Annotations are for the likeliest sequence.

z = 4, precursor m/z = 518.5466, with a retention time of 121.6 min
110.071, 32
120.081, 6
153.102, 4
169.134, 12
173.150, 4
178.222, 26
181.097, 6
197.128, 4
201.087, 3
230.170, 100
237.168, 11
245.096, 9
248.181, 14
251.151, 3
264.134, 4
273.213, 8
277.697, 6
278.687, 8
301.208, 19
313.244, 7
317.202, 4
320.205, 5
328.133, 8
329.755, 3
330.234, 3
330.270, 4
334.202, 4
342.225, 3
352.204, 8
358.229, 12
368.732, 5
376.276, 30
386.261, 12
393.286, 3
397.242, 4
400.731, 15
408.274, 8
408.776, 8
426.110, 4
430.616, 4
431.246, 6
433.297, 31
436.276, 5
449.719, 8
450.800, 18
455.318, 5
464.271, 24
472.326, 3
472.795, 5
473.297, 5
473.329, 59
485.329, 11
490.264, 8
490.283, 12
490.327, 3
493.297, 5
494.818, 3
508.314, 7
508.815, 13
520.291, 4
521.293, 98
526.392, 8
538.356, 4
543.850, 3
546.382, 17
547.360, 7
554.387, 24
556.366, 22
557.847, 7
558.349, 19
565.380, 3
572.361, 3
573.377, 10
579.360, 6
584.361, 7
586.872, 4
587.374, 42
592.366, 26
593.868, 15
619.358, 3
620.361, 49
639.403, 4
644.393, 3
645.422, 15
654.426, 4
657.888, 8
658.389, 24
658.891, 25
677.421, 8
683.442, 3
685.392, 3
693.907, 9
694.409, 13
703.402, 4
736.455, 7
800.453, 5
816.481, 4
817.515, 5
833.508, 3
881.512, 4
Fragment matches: y1 (376.276), y2 (473.329), y2^2 (237.168), y5^2 (449.719), b1 (301.208), b2 (464.271), b3 (521.293), b4 (620.361), b6 (816.481), b7^2 (587.374), y2-18 (455.318), y3-98 (556.366), y3-98^2 (278.687), y4-98 (703.402), y4-98^2 (352.204), y5-98 (800.453), y5-98^2 (400.731), y6-98^2 (579.360), y8-98^2 (677.421), a1 (273.213), a2 (436.276), a3 (493.297), a4 (592.366), int(PM[Oxidation]T[Phospho]) (426.110), int(PVK[TMT6plex]) (554.387), tag ion (230.170)
Best candidate: [TMT6plex]-AYGVPVK[TMT6plex]PM[Oxidation]T[Phospho]PK[TMT6plex] (0.99)
Modifications: a TMT 6/10/11-plex tag on the N-terminus, a TMT 6/10/11-plex tag on K7, oxidation on M9, phosphorylation on T10 and a TMT 6/10/11-plex tag on K12
Chemical formula: C84[13C]12H159N17[15N]3O25PS
Mass error: +0.8 ppm
Intensity explained: 50%
Backbone bonds with an ion: 8 of 11
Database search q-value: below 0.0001
From protein: Cyclin-dependent kinase 10 (Cdk10, Q3UMM4)
Organism: Mus musculus
Measured neutral mass: 2070.157 Da
Order not shown by the fragments: P5-V6, P8-T10

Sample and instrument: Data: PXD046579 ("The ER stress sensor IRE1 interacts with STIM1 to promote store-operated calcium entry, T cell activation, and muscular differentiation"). Organism: Mus musculus. Conditions of this sample: strain: mouse embryonic fibroblasts; material: cells; medium: 25 mM glucose medium; extract: Fe-NTA phosphopeptide enrichment; mixed genotypes: IRE1 knockout and IRE1 knockout with IRE1-HA re-expression. The proteins were cleaved with trypsin. Spectra were acquired by HCD fragmentation; the instrument was Orbitrap Fusion Lumos.